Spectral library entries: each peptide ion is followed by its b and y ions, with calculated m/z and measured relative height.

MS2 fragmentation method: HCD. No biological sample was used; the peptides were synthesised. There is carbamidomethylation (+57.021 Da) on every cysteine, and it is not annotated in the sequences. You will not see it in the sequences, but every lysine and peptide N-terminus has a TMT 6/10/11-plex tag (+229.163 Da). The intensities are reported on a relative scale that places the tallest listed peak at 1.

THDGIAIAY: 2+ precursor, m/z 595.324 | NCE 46
mz 824.446 intens 0.04 (b6)
mz 753.409 intens 0.12 (b5)
mz 640.325 intens 0.54 (b4)
mz 583.304 intens 0.29 (b3)
mz 468.277 intens 0.13 (b2)
mz 412.727 intens 0.01 (b6^2)
mz 377.208 intens 0.04 (b5^2)
mz 331.218 intens 0.10 (b1)
mz 320.666 intens 1.00 (b4^2)
mz 253.118 intens 0.03 (y2)
mz 182.081 intens 0.15 (y1)

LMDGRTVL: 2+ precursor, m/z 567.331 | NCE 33
mz 791.408 intens 0.18 (y7)
mz 660.367 intens 0.05 (y6)
mz 646.343 intens 0.04 (b4)
mz 589.322 intens 0.95 (b3)
mz 545.341 intens 1.00 (y5)
mz 501.784 intens 0.21 (b7^2)
mz 474.295 intens 0.09 (b2)
mz 452.250 intens 0.14 (b6^2)
mz 401.726 intens 0.31 (b5^2)
mz 343.254 intens 0.15 (b1)
mz 231.170 intens 0.06 (y2)
mz 132.102 intens 0.07 (y1)

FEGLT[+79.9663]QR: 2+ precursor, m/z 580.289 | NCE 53
mz 676.387 intens 0.07 (b4)
mz 563.303 intens 0.80 (b3)
mz 506.281 intens 0.72 (b2)
mz 377.239 intens 0.54 (b1)
mz 303.178 intens 0.28 (y2)
mz 175.119 intens 1.00 (y1)

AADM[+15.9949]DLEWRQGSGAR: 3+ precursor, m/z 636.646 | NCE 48
mz 749.334 intens 0.05 (b5)
mz 667.324 intens 0.01 (b9^2)
mz 637.815 intens 0.02 (y11^2)
mz 634.307 intens 0.01 (b4)
mz 580.302 intens 0.19 (y10^2)
mz 575.290 intens 0.32 (y6)
mz 523.760 intens 0.02 (y9^2)
mz 487.271 intens 0.74 (b3)
mz 459.239 intens 0.43 (y8^2)
mz 447.231 intens 0.34 (y5)
mz 390.210 intens 0.09 (y4)
mz 372.244 intens 0.34 (b2)
mz 366.199 intens 0.07 (y7^2)
mz 303.178 intens 0.16 (y3)
mz 301.207 intens 0.54 (b1)
mz 246.156 intens 0.06 (y2)
mz 175.119 intens 1.00 (y1)

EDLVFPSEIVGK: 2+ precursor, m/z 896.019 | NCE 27
mz 1432.825 intens 0.06 (y11)
mz 1415.762 intens 0.04 (b11)
mz 1358.740 intens 0.10 (b10)
mz 1317.798 intens 0.24 (y10)
mz 1259.672 intens 0.08 (b9)
mz 1204.714 intens 0.14 (y9)
mz 1146.588 intens 0.08 (b8)
mz 1105.646 intens 0.63 (y8)
mz 1017.545 intens 0.03 (b7)
mz 958.577 intens 1.00 (y7)
mz 861.524 intens 0.07 (y6)
mz 833.461 intens 0.98 (b5)
mz 774.492 intens 0.06 (y5)
mz 686.392 intens 0.91 (b4)
mz 645.450 intens 0.15 (y4)
mz 587.324 intens 0.40 (b3)
mz 532.366 intens 0.21 (y3)
mz 474.240 intens 0.65 (b2)
mz 433.297 intens 0.40 (y2)
mz 376.276 intens 0.12 (y1)
mz 359.213 intens 0.16 (b1)

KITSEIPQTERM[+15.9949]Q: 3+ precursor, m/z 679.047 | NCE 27
mz 1234.573 intens 0.02 (y10)
mz 1130.719 intens 0.10 (b6)
mz 1017.634 intens 0.03 (b5)
mz 905.415 intens 0.33 (y7)
mz 871.514 intens 0.01 (b11^2)
mz 808.362 intens 0.02 (y6)
mz 793.464 intens 0.06 (b10^2)
mz 728.942 intens 0.04 (b9^2)
mz 700.512 intens 0.01 (b2)
mz 614.389 intens 0.03 (b7^2)
mz 579.255 intens 0.02 (y4)
mz 565.863 intens 1.00 (b6^2)
mz 509.753 intens 0.01 (y8^2)
mz 509.321 intens 0.36 (b5^2)
mz 453.211 intens 0.31 (y7^2)
mz 450.213 intens 0.04 (y3)
mz 444.800 intens 0.03 (b4^2)
mz 401.284 intens 0.09 (b3^2)
mz 350.760 intens 0.07 (b2^2)
mz 294.218 intens 0.03 (b1^2)
mz 294.112 intens 0.03 (y2)
mz 147.076 intens 0.03 (y1)

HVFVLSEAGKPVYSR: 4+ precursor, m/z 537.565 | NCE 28
mz 825.518 intens 0.03 (b5)
mz 767.943 intens 0.14 (y12^2)
mz 718.409 intens 0.54 (y11^2)
mz 712.434 intens 0.31 (b4)
mz 661.867 intens 1.00 (y10^2)
mz 621.336 intens 0.20 (y5)
mz 618.351 intens 0.37 (y9^2)
mz 613.366 intens 0.34 (b3)
mz 556.819 intens 0.03 (b8^2)
mz 553.830 intens 0.43 (y8^2)
mz 524.283 intens 0.06 (y4)
mz 521.300 intens 0.11 (b7^2)
mz 518.311 intens 0.37 (y7^2)
mz 512.298 intens 0.14 (y12^3)
mz 466.298 intens 0.26 (b2)
mz 456.779 intens 0.06 (b6^2)
mz 413.263 intens 0.09 (b5^2)
mz 367.229 intens 0.11 (b1)
mz 356.721 intens 0.49 (b4^2)
mz 311.171 intens 0.06 (y5^2)
mz 307.187 intens 0.34 (b3^2)
mz 233.652 intens 0.03 (b2^2)
mz 175.119 intens 0.09 (y1)

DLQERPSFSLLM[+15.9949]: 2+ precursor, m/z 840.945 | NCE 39
mz 1402.753 intens 0.03 (b10)
mz 1289.669 intens 0.06 (b9)
mz 1202.637 intens 0.02 (b8)
mz 871.484 intens 0.06 (b5)
mz 758.422 intens 0.30 (b11^2)
mz 715.382 intens 0.37 (b4)
mz 701.880 intens 0.49 (b10^2)
mz 645.338 intens 0.68 (b9^2)
mz 601.822 intens 0.11 (b8^2)
mz 586.340 intens 0.51 (b3)
mz 528.288 intens 0.08 (b7^2)
mz 484.772 intens 0.03 (b6^2)
mz 458.281 intens 0.33 (b2)
mz 345.197 intens 1.00 (b1)
mz 279.137 intens 0.20 (y2)
mz 166.053 intens 0.42 (y1)

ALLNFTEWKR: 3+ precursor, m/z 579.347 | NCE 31
mz 1209.658 intens 0.09 (y7)
mz 1204.656 intens 0.04 (b8)
mz 1018.577 intens 0.48 (b7)
mz 948.546 intens 0.10 (y5)
mz 889.534 intens 0.16 (b6)
mz 847.499 intens 0.12 (y4)
mz 788.487 intens 0.39 (b5)
mz 781.461 intens 0.97 (b9^2)
mz 718.417 intens 0.48 (y9^2)
mz 661.875 intens 0.26 (y8^2)
mz 641.418 intens 0.96 (b4)
mz 605.333 intens 0.19 (y7^2)
mz 548.311 intens 0.15 (y6^2)
mz 532.377 intens 0.04 (y2)
mz 527.375 intens 0.43 (b3)
mz 474.777 intens 0.08 (y5^2)
mz 424.253 intens 0.10 (y4^2)
mz 414.291 intens 0.52 (b2)
mz 359.732 intens 1.00 (y3^2)
mz 301.207 intens 0.37 (b1)
mz 266.692 intens 0.06 (y2^2)
mz 175.119 intens 0.85 (y1)

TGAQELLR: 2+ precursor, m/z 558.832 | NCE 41
mz 829.462 intens 0.29 (b6)
mz 786.447 intens 0.24 (y7)
mz 729.425 intens 0.05 (y6)
mz 716.378 intens 1.00 (b5)
mz 658.388 intens 0.05 (y5)
mz 587.335 intens 0.44 (b4)
mz 530.330 intens 0.04 (y4)
mz 459.276 intens 0.33 (b3)
mz 401.287 intens 0.24 (y3)
mz 388.239 intens 0.08 (b2)
mz 331.218 intens 0.11 (b1)
mz 288.203 intens 0.09 (y2)
mz 175.119 intens 0.92 (y1)

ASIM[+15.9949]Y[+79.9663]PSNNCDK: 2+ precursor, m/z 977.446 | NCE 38
mz 1306.534 intens 0.07 (y8)
mz 1063.504 intens 0.61 (y7)
mz 966.451 intens 0.08 (y6)
mz 891.388 intens 0.08 (b5)
mz 879.419 intens 0.11 (y5)
mz 765.376 intens 0.17 (y4)
mz 651.333 intens 0.11 (y3)
mz 648.359 intens 0.17 (b4)
mz 532.256 intens 0.06 (y7^2)
mz 501.323 intens 0.42 (b3)
mz 491.303 intens 0.12 (y2)
mz 388.239 intens 0.65 (b2)
mz 376.276 intens 1.00 (y1)
mz 301.207 intens 0.50 (b1)

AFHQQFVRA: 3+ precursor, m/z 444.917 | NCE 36
mz 748.410 intens 0.22 (y6)
mz 713.393 intens 0.03 (b4)
mz 622.349 intens 0.04 (b8^2)
mz 620.352 intens 0.35 (y5)
mz 585.335 intens 0.35 (b3)
mz 494.764 intens 0.02 (b6^2)
mz 492.293 intens 0.27 (y4)
mz 448.276 intens 1.00 (b2)
mz 443.238 intens 0.04 (y7^2)
mz 421.230 intens 0.15 (b5^2)
mz 357.200 intens 0.21 (b4^2)
mz 345.224 intens 0.10 (y3)
mz 301.207 intens 0.50 (b1)
mz 293.171 intens 0.10 (b3^2)
mz 246.156 intens 0.10 (y2)

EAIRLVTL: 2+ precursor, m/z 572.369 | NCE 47
mz 812.519 intens 0.03 (b5)
mz 785.524 intens 0.12 (y7)
mz 714.487 intens 0.03 (y6)
mz 699.435 intens 0.01 (b4)
mz 601.403 intens 0.07 (y5)
mz 543.334 intens 0.46 (b3)
mz 506.821 intens 0.04 (b7^2)
mz 456.297 intens 0.05 (b6^2)
mz 430.250 intens 1.00 (b2)
mz 406.763 intens 0.07 (b5^2)
mz 393.266 intens 0.02 (y7^2)
mz 359.213 intens 0.43 (b1)
mz 350.221 intens 0.58 (b4^2)
mz 332.218 intens 0.02 (y3)
mz 301.205 intens 0.02 (y5^2)
mz 233.150 intens 0.24 (y2)
mz 132.102 intens 0.12 (y1)